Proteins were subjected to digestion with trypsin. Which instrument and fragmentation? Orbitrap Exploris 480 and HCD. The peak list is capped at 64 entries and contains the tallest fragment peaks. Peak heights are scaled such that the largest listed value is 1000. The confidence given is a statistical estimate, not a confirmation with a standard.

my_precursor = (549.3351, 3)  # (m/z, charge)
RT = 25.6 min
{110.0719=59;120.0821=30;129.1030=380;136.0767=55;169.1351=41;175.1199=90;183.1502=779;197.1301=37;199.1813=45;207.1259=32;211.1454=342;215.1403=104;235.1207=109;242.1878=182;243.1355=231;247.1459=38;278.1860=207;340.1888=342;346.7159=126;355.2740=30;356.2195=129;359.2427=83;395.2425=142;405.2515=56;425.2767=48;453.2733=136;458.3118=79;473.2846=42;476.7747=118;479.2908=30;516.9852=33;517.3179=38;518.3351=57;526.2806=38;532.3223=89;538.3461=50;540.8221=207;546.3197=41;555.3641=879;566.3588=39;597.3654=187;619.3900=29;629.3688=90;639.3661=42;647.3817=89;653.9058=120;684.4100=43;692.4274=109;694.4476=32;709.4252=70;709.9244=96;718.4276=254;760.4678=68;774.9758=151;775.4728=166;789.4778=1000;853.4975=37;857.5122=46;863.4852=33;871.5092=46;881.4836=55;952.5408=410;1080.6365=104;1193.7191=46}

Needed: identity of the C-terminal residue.
The residue is arginine (R).

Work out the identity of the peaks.
175.1199,y1
359.2427,y3
458.3118,y4
555.3641,y5
278.1860,y5^2
692.4274,y6
346.7159,y6^2
789.4778,y7
395.2425,y7^2
952.5408,y8
476.7747,y8^2
1080.6365,y9
540.8221,y9^2
1193.7191,y10
597.3654,y10^2
653.9058,y11^2
718.4276,y12^2
479.2908,y12^3
774.9758,y13^2
516.9852,y13^3
211.1454,b2
340.1888,b3
453.2733,b4
566.3588,b5
694.4476,b6
857.5122,b7
546.3197,b9^2
709.4252,y12-18^2
183.1502,a2
425.2767,a4
169.1351,internal PV-28
197.1301,internal PV
207.1259,internal PH-28
215.1403,internal LE-28
235.1207,internal PH
242.1878,internal LK
243.1355,internal LE
355.2740,internal ILK
356.2195,internal LEI
405.2515,internal LKY
518.3351,internal ILKY
526.2806,internal KYPH
110.0719,imm(H)
136.0767,imm(Y)
517.3179,y13^3+i
709.9244,y12-18^2+i
775.4728,y13^2+i

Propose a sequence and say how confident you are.
PLEILKYPHPVLAR [secure, 99%]